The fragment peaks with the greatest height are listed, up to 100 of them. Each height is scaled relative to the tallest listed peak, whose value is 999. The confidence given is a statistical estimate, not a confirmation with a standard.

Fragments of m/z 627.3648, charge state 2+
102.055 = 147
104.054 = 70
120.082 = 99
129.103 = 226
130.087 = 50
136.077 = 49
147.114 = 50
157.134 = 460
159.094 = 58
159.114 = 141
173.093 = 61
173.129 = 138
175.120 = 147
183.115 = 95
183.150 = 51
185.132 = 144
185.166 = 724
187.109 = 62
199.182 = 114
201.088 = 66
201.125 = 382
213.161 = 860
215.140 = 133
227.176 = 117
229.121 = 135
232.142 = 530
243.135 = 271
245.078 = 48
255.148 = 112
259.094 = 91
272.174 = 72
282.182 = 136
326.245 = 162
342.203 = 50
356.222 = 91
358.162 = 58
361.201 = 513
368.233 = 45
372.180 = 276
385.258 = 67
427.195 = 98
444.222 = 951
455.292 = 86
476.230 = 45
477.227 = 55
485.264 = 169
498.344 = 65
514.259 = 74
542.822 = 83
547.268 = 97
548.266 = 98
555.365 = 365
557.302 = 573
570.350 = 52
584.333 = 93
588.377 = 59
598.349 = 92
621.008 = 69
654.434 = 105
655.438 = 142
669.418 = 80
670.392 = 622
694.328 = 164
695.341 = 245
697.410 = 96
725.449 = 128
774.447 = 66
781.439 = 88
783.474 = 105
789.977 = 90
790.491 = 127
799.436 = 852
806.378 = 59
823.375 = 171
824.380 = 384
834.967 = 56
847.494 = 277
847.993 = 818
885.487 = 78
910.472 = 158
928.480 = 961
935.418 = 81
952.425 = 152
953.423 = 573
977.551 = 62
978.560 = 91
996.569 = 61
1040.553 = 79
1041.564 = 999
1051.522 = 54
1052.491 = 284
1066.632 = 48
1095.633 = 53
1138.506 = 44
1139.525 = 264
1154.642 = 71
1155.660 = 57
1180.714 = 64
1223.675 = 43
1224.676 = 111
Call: VLLEELLPDGR
Assignment confidence: 99%
Elemental formula: C56H96N14O18 | Calculated mass: 1252.7027 Da | Precursor error: +9.8 ppm | Bond coverage: 9 of 10 | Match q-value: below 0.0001 | From protein: Ribosomal protein uS12 methylthiotransferase RimO (rimO, A0A8S0X6G2) | Organism: Acididesulfobacillus acetoxydans
Annotation:
mz,ion
1041.564,y9
928.480,y8
444.222,y4
213.161,b2
799.436,y7
185.166,a2
670.392,y6
557.302,y5
232.142,y2
372.180,int(LEE)
243.135,int(LE)
485.264,int(LLEE)
326.245,b3
910.472,y8-H2O
102.055,immonium E
175.120,y1
215.140,int(LE-CO)
227.176,int(LL)
199.182,int(LL-CO)
427.195,y4-NH3
697.410,b6
584.333,b5
356.222,int(LLE)
259.094,int(EE)
455.292,b4
669.418,a6
1154.642,y10
Looks chimeric with: ALDEIRPISVEVGLLPR (3+, m/z 626.37): y2 272.174, y3 385.258, y4 498.344, y5 555.365, y6 654.434, y7 783.474, b11 1223.675

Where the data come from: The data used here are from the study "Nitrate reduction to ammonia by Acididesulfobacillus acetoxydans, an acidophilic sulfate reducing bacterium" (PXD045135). The analysed material came from Acididesulfobacillus acetoxydans. Recorded for this sample: strain: DSM 29876; material: cells; medium: anoxic basal medium with glycerol and yeast extract; time: mid-exponential phase; treatment: nitrate as electron acceptor (20 mM nitrate). The proteins were cleaved with trypsin. The fragmentation method was HCD, and the measurements were made on Orbitrap Exploris 480.